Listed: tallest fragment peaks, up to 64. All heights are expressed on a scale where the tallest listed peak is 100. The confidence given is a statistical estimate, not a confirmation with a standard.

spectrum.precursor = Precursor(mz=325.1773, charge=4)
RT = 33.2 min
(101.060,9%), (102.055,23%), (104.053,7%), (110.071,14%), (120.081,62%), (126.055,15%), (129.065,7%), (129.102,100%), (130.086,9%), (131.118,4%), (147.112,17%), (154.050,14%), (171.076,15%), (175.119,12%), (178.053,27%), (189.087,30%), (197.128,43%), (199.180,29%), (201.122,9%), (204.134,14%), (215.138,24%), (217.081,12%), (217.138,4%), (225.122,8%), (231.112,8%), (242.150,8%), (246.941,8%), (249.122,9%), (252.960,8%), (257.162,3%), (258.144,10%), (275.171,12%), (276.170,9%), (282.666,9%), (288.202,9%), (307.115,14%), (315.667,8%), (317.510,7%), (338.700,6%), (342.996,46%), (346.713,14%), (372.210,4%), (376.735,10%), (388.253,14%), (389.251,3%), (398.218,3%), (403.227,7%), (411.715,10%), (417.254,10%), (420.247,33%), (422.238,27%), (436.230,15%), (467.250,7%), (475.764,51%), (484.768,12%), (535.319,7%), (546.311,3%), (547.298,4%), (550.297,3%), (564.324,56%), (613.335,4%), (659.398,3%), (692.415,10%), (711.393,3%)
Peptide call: SELEFKFNRK (confidence 0.99)
Chemical formula: C59H92N16O17
Mass error: -2.0 ppm
Observed mass: 1296.680 Da
Stretches of unproven order: S1-E2, N8-R9
Annotated peaks:
102.055 → imm E
120.081 → imm F
129.102 → y1-H2O
130.086 → y1-NH3
147.112 → y1
189.087 → a2
217.081 → b2
282.666 → y4^2
346.713 → y5^2
417.254 → y3
420.247 → y6^2
475.764 → y7-H2O^2
484.768 → y7^2
546.311 → y4-H2O
547.298 → y4-NH3
564.324 → y4
692.415 → y5

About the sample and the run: Species of origin: Homo sapiens. Conditions of this sample: material: ejaculated spermatozoa. The proteins were cleaved with trypsin. Fragmentation used: HCD.